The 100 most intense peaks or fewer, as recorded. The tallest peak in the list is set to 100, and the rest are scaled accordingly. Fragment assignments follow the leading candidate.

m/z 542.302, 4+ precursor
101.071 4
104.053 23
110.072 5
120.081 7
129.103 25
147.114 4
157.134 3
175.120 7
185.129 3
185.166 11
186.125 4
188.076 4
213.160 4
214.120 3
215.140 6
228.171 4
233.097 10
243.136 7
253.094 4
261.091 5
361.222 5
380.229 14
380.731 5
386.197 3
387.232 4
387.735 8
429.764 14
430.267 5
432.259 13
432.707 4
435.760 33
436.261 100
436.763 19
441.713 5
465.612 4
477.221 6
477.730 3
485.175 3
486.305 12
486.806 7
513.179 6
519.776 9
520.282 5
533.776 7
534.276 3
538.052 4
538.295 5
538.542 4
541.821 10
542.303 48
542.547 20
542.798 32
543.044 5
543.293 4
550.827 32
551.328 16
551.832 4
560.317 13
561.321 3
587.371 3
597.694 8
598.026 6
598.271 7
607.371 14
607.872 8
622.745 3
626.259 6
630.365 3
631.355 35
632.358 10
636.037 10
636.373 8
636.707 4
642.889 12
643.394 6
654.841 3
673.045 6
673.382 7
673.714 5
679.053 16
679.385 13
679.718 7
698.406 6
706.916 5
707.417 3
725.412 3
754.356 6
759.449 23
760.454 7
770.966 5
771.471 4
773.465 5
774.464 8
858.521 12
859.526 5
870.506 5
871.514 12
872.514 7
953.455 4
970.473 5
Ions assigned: 542.303 -> precursor^4+, 631.355 -> y6, 550.827 -> y10^2+, 759.449 -> y7, 104.053 -> imm(M), 679.053 -> y18^3+, 551.328 -> y10^2+ 13C, 380.229 -> y7^2+, 607.371 -> y11^2+, 429.764 -> y8^2+, 560.317 -> y5, 432.259 -> y4, 679.385 -> y18^3+ 13C, 642.889 -> y12^2+, 858.521 -> y8, 486.305 -> y9^2+, 185.166 -> int IV-CO, 636.037 -> y17^3+, 632.358 -> y6 13C, 233.097 -> a2, 607.872 -> y11^2+ 13C, 597.694 -> y16^3+, 636.373 -> y17^3+ 13C, 243.136 -> int LE, 760.454 -> y7 13C, 679.718 -> y18^3+ 13C2, 533.776 -> b9^2+, 175.120 -> y1, 486.806 -> y9^2+ 13C, 598.271 -> a5, 754.356 -> b6, 643.394 -> y12^2+ 13C, 626.259 -> b5, 215.140 -> int LE-CO, 598.026 -> y16^3+ 13C, 698.406 -> y13-NH3^2+, 513.179 -> b4, 261.091 -> b2, 441.713 -> b7^2+, 770.966 -> y14^2+, 361.222 -> y3, 380.731 -> y7^2+ 13C, 706.916 -> y13^2+, 430.267 -> y8^2+ 13C, 110.072 -> imm(H), 859.526 -> y8 13C, 551.832 -> y10^2+ 13C2, 771.471 -> y14^2+ 13C, 432.707 -> b7-H2O^2+, 213.160 -> int IV, 253.094 -> int DH, 953.455 -> b8, 636.707 -> y17^3+ 13C2, 228.171 -> int VK, 101.071 -> imm(Q), 707.417 -> y13^2+ 13C, 157.134 -> int AL-CO, 185.129 -> int AL, 561.321 -> y5 13C, 654.841 -> b11^2+, 534.276 -> b9^2+ 13C
Best hit: MEDHLKQALEIVKAQASVR [near certain, 99%]
PTMs: none; Share of listed intensity explained: 58%; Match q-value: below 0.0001; Protein match: Transcriptional regulator, putative (DVU_3080, Q726M6); Residues: 1-19; Taxon: Nitratidesulfovibrio vulgaris; Neutral mass: 2165.179 Da; Stretches of unproven order: S17-V18

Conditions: Species in the dataset: Nitratidesulfovibrio vulgaris str. Hildenborough and Methanococcus maripaludis S2. The sample: material: whole cells; medium: CCMA medium, anaerobic, 37 °C; time: stationary phase. Digestion of the proteins employed trypsin. The instrument was Orbitrap Exploris 480, and the fragmentation method was HCD.